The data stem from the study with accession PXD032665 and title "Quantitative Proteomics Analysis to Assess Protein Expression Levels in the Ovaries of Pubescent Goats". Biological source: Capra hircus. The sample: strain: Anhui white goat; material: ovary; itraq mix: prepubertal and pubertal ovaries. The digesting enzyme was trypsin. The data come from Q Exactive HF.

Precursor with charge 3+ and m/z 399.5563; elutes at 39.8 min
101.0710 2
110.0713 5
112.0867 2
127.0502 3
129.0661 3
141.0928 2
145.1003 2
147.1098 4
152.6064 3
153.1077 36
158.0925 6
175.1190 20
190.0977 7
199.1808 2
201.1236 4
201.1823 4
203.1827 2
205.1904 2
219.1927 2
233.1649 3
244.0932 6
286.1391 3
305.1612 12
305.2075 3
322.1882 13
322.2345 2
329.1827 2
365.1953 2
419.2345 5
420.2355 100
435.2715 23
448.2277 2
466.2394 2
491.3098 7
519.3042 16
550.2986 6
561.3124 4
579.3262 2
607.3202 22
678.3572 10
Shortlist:
1. (+304.21)-DVAGDIFR, 99%
PTMs: an iTRAQ 8-plex tag on the N-terminus
Formula: C46[13C]7H85N14[15N]O16
Calculated monoisotopic mass: 1195.6504 Da
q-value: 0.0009
Species: Capra hircus
Precursor neutral mass: 1195.647 Da
Explained peaks: y1 (175.12), y2 (322.19), y3 (435.27), y4 (550.30), y5 (607.32), y6 (678.36), b1 (420.24), b2 (519.30), y1-NH3 (158.09), y2-NH3 (305.16), a2 (491.31), int(AG-CO) (101.07), int(AG) (129.07), int(AGD) (244.09), int(GDI) (286.14), Imm-R-NH3 (112.09)